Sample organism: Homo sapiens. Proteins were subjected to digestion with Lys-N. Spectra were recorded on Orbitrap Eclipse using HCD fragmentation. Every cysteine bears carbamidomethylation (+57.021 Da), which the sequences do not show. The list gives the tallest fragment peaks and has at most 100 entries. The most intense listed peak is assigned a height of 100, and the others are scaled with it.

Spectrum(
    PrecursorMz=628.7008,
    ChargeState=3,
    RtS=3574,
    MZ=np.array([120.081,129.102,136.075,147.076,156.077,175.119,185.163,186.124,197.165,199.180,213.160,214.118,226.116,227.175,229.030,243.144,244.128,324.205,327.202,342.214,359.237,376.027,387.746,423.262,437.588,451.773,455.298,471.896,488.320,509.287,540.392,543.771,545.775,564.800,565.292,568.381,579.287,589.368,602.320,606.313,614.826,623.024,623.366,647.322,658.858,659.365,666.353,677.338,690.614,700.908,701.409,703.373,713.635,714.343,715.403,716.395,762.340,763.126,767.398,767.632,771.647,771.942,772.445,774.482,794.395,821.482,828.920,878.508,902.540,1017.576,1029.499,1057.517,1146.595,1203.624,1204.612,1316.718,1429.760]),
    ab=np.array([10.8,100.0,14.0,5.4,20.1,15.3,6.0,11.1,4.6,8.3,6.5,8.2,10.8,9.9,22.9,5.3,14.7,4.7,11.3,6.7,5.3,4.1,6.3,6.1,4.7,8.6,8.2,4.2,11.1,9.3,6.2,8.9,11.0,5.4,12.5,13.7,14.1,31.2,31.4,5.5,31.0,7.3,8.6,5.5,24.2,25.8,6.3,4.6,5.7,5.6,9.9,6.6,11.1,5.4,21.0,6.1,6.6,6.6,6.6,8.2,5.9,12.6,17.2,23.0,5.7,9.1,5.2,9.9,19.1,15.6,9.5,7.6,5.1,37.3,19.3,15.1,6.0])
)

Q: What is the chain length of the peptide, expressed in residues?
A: Length: 18 residues.

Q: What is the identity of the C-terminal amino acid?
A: R (arginine).

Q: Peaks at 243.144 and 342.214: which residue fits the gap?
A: Taking the difference yields 99.070, in agreement with valine (V), residue mass 99.068.

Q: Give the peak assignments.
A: 175.119 -> y1; 488.320 -> y4; 589.368 -> y5; 359.237 -> y6 2+; 774.482 -> y7; 387.746 -> y7 2+; 423.262 -> y8 2+; 902.540 -> y9; 451.773 -> y9 2+; 1017.576 -> y10; 509.287 -> y10 2+; 1146.595 -> y11; 1203.624 -> y12; 602.320 -> y12 2+; 1316.718 -> y13; 658.858 -> y13 2+; 715.403 -> y14 2+; 771.942 -> y15 2+; 821.482 -> y16 2+; 878.508 -> y17 2+; 243.144 -> b2; 342.214 -> b3; 455.298 -> b4; 568.381 -> b5; 564.800 -> y11-H2O 2+; 565.292 -> y11-NH3 2+; 226.116 -> b2-NH3; 324.205 -> b3-H2O; 623.024 -> prec-NH3 3+; 185.163 -> int VL-CO; 186.124 -> int GK; 199.180 -> int LL-CO; 213.160 -> int VL; 214.118 -> int NV; 227.175 -> int LL; 327.202 -> int NVL; 659.365 -> y13 2+ iso1; 772.445 -> y15 2+ iso1

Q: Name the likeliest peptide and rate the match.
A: KNVLLLGEDGAGKTSLIR
Conf.: almost certain

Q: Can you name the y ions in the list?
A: y1, y4, y5, y6, y7, y8, y9, y10, y11, y12, y13, y14, y15, y16 and y17.

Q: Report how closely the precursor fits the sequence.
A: The error is -1.8 ppm, given a calculated m/z of 628.7019.